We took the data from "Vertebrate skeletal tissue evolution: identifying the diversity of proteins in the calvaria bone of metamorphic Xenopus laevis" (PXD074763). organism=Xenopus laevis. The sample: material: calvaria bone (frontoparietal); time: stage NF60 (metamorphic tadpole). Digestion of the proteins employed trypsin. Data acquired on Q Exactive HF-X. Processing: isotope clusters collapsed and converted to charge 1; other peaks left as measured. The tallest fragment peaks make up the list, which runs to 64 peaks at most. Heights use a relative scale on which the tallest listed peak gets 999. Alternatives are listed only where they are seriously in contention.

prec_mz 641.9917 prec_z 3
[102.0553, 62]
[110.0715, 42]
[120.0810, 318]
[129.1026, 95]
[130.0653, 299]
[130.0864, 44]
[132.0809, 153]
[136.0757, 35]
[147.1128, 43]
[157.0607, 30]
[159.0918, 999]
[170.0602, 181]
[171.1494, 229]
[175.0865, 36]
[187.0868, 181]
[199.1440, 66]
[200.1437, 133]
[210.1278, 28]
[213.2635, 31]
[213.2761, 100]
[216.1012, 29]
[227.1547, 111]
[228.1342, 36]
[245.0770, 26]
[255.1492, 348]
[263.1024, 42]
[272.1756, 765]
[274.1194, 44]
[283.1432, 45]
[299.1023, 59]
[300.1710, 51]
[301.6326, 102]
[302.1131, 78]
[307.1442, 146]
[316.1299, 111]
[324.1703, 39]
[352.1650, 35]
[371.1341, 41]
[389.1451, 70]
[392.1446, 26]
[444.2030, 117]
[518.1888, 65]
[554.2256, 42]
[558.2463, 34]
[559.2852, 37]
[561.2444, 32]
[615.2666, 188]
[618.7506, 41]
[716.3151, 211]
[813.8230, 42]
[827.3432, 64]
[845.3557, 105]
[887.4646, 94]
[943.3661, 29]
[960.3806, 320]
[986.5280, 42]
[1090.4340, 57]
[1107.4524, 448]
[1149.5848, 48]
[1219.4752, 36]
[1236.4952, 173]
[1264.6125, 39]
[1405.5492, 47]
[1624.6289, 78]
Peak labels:
- 110.0715: immonium H
- 120.0810: immonium F
- 129.1026: y1-H2O
- 130.0864: y1-NH3
- 136.0757: immonium Y
- 147.1128: y1
- 159.0918: y3-H2O++
- 171.1494: a2
- 199.1440: b2
- 228.1342: int(VGA)
- 559.2852: y5
- 887.4646: y8
- 986.5280: y9
- 1149.5848: y10
- 1264.6125: y11
Best candidate: VVGAFWDYVSQLHSSTK
Confidence: high
PTMs: none
Monoisotopic mass: 1922.9527 Da
Precursor error: +0.3 ppm
Backbone bonds with an ion: 7 of 16
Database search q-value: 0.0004
Order not fixed by the main ion series: G3-W6, S10-L12, H13-T16